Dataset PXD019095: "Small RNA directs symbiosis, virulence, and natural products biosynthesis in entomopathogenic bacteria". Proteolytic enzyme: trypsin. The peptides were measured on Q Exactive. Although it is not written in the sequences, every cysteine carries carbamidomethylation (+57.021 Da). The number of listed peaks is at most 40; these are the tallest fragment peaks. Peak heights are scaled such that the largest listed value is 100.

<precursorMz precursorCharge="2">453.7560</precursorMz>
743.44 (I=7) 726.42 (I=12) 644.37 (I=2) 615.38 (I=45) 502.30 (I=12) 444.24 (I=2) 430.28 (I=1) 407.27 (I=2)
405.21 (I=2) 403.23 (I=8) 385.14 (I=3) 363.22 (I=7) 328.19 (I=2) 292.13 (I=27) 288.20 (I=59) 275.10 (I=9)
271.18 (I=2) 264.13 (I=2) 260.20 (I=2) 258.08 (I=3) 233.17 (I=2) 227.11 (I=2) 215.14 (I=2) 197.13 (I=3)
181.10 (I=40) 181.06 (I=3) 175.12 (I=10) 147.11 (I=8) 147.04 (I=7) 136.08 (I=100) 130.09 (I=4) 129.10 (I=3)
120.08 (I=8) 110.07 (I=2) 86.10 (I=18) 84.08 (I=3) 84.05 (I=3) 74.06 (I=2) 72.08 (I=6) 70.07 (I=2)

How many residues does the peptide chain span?
A total of 7 residues.

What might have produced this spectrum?
YQLVDLR (99%)

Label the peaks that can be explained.
| m/z | ion |
|---|---|
| 72.08 | Imm-V |
| 84.05 | Imm-Q-NH3 |
| 86.10 | Imm-L/I |
| 136.08 | Imm-Y |
| 175.12 | y1 |
| 264.13 | a2 |
| 271.18 | y2-NH3 |
| 275.10 | b2-NH3 |
| 288.20 | y2 |
| 292.13 | b2 |
| 328.19 | int. LVD |
| 363.22 | y6-H2O^2 |
| 403.23 | y3 |
| 405.21 | b3 |
| 502.30 | y4 |
| 615.38 | y5 |
| 726.42 | y6-NH3 |
| 743.44 | y6 |